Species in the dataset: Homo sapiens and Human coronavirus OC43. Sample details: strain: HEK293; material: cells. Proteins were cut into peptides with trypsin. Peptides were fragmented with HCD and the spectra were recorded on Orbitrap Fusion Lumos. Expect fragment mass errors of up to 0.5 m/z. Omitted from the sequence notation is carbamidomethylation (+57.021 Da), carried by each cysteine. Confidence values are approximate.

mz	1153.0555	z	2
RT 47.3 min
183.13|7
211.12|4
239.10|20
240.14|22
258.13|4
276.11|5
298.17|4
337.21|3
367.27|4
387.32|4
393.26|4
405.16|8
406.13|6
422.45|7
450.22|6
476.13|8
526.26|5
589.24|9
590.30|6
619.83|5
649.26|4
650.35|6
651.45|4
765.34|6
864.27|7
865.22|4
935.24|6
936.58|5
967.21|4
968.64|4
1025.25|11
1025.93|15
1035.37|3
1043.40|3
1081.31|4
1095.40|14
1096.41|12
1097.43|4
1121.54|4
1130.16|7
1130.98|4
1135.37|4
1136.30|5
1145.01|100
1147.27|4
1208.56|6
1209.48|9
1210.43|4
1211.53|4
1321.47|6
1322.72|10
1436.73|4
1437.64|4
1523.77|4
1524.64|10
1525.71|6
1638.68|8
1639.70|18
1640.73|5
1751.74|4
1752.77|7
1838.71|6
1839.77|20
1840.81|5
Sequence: QKPISIDSDLLCACDLAEEK 99%
Chemical formula: C96H161N25O36S2
Theoretical neutral mass: 2304.0977 Da
Error: -0.6 ppm
Matched intensity: 56%
Cleavages seen: 13 of 19
Stretches of unproven order: Q1-K2, P3-I4, D7-D9, C14-D15, E19-K20
Annotated peaks:
239.10: b2-H2O
240.14: b2-NH3
258.13: y2-H2O
276.11: y2
337.21: b3-NH3
405.16: y3
450.22: b4-NH3
476.13: y4
526.26: a5
589.24: y5
649.26: b6-H2O
650.35: b6-NH3
765.34: b7-NH3
864.27: y7
865.22: y7 isotope
935.24: y8
1025.25: y18++
1095.40: y9
1096.41: y9 isotope
1145.01: precursor-NH3++
1208.56: y10
1321.47: y11
1638.68: y14
1751.74: y15
1838.71: y16